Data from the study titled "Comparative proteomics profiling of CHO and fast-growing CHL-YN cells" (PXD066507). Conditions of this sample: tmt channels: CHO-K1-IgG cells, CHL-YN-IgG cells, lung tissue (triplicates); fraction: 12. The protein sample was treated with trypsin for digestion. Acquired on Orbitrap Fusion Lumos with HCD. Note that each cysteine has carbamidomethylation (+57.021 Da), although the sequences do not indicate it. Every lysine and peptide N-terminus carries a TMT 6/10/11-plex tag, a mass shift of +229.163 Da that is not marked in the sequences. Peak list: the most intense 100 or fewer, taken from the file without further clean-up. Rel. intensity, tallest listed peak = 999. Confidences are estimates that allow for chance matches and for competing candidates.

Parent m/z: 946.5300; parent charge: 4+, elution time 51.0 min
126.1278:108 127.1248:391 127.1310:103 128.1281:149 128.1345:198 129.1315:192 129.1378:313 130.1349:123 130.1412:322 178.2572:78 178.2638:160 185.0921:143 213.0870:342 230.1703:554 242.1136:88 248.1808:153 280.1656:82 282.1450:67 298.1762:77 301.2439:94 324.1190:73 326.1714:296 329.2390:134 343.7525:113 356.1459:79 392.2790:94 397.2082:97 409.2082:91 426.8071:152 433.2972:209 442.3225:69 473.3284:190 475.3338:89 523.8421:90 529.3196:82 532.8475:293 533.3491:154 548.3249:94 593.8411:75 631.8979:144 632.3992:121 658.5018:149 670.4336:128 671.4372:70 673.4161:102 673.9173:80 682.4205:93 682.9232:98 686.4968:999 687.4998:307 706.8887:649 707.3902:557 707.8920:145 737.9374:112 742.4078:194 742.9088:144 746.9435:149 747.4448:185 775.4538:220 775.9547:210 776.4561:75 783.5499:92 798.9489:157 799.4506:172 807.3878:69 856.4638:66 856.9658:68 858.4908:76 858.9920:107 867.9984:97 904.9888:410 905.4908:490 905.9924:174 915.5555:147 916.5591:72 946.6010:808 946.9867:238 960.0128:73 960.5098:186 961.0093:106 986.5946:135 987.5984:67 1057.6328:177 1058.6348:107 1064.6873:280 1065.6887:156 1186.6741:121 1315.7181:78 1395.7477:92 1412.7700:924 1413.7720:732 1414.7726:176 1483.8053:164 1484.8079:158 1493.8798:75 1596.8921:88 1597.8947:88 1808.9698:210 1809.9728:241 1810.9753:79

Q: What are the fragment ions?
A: 473.33: y(2); 915.56: y(6); 986.59: y(7); 1057.63: y(8); 529.32: y(8) 2+; 1186.67: y(9); 593.84: y(9) 2+; 1315.72: y(10); 1412.77: y(11); 706.89: y(11) 2+; 1483.81: y(12); 742.41: y(12) 2+; 1596.89: y(13); 798.95: y(13) 2+; 856.46: y(14) 2+; 1808.97: y(15); 904.99: y(15) 2+; 329.24: b(1); 686.50: b(2); 343.75: b(2) 2+; 783.55: b(3); 392.28: b(3) 2+; 1064.69: b(6); 532.85: b(6) 2+; 631.90: b(8) 2+; 682.42: b(9) 2+; 746.94: b(10) 2+; 775.45: b(11) 2+; 1395.75: y(11)-NH3; 960.01: y(16)-H2O 2+; 960.51: y(16)-NH3 2+; 523.84: b(6)-H2O 2+; 673.42: b(9)-H2O 2+; 737.94: b(10)-H2O 2+; 858.49: b(13)-H2O 2+; 301.24: a(1); 658.50: a(2); 185.09: PS internal; 213.09: PD internal; 242.11: GPS internal; 280.17: PSL-H2O internal; 282.15: PPS internal; 298.18: PSL internal; 326.17: PDL internal; 356.15: PEE internal; 397.21: PDLA internal; 230.17: tag ion; 126.13: reporter ion; 127.12: reporter ion; 127.13: reporter ion; 128.13: reporter ion; 128.13: reporter ion; 129.13: reporter ion; 129.14: reporter ion; 130.13: reporter ion; 130.14: reporter ion; 533.35: b(6) 2+ isotope; 632.40: b(8) 2+ isotope; 673.92: b(9)-H2O 2+ isotope; 682.92: b(9) 2+ isotope; 687.50: b(2) isotope; 707.39: y(11) 2+ isotope; 707.89: y(11) 2+ 2nd isotope; 742.91: y(12) 2+ isotope; 747.44: b(10) 2+ isotope; 775.95: b(11) 2+ isotope; 776.46: b(11) 2+ 2nd isotope; 799.45: y(13) 2+ isotope; 856.97: y(14) 2+ isotope; 858.99: b(13)-H2O 2+ isotope; 905.49: y(15) 2+ isotope; 905.99: y(15) 2+ 2nd isotope; 916.56: y(6) isotope; 961.01: y(16)-NH3 2+ isotope; 987.60: y(7) isotope; 1058.63: y(8) isotope; 1065.69: b(6) isotope; 1413.77: y(11) isotope; 1414.77: y(11) 2nd isotope; 1484.81: y(12) isotope; 1597.89: y(13) isotope; 1809.97: y(15) isotope; 1810.98: y(15) 2nd isotope

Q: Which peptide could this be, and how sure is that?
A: VKPPPSPTTEGPSLQPDLAPEEAAGTQRPK
Estimated confidence: 99%
Lower-ranked matches: none found

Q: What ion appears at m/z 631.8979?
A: m/z 631.8979 = b(8) 2+; the first 8 residues (VKPPPSPT), charge 2+.

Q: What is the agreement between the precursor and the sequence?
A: Taking 946.5278 as the calculated m/z, the error equals +2.3 ppm.